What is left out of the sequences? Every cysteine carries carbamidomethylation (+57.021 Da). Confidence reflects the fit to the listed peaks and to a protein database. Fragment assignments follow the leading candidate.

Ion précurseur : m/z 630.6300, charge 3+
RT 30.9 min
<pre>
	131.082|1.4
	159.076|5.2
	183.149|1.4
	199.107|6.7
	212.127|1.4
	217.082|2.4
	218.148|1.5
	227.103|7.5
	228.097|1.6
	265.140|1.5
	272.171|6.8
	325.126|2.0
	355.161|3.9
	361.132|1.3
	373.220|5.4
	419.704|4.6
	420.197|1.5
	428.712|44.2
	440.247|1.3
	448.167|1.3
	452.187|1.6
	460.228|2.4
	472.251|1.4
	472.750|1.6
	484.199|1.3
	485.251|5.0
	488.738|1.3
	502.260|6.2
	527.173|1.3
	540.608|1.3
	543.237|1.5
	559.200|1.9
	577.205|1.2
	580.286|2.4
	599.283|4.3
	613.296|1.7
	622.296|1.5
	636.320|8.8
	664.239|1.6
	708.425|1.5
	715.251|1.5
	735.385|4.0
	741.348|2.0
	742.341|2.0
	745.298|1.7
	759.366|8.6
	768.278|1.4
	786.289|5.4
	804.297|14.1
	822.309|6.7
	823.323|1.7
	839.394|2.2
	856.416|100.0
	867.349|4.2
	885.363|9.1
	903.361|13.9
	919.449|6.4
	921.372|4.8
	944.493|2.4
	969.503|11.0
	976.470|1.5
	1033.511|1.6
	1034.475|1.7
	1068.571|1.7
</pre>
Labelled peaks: 272.17: y_2, 373.22: y_3, 502.26: y_4, 759.37: y_6, 856.42: y_7, 428.71: y_7²⁺, 969.50: y_8, 485.25: y_8²⁺, 1068.57: y_9, 159.08: b_2, 361.13: b_4, 448.17: b_5, 577.21: b_6, 664.24: b_7, 822.31: b_9, 921.37: b_10, 1034.48: b_11, 613.30: y_5-NH3, 741.35: y_6-H2O, 742.34: y_6-NH3, 839.39: y_7-NH3, 419.70: y_7-H2O²⁺, 420.20: y_7-NH3²⁺, 228.10: b_3-H2O, 559.20: b_6-H2O, 804.30: b_9-H2O, 903.36: b_10-H2O, 131.08: a_2, 199.11: internal TP, 217.08: internal SE, 227.10: internal PE, 355.16: internal PEQ
Call: ASSDSESGTVLPEQETPR
Est. probability: 0.99
Modifications: none; Chemical formula: C76H124N22O34; Mass error: +1.7 ppm; Share of listed intensity explained: 77%; Protein match: Transmembrane protein 270 (TMEM270, Q6UE05); Precursor neutral mass: 1888.868 Da; Residues the ladder does not order: A1-S2, S3-D4, G8-T9, E13-Q14, P17-R18

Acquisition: Derived from Homo sapiens. The technique used to fragment the peptides was HCD.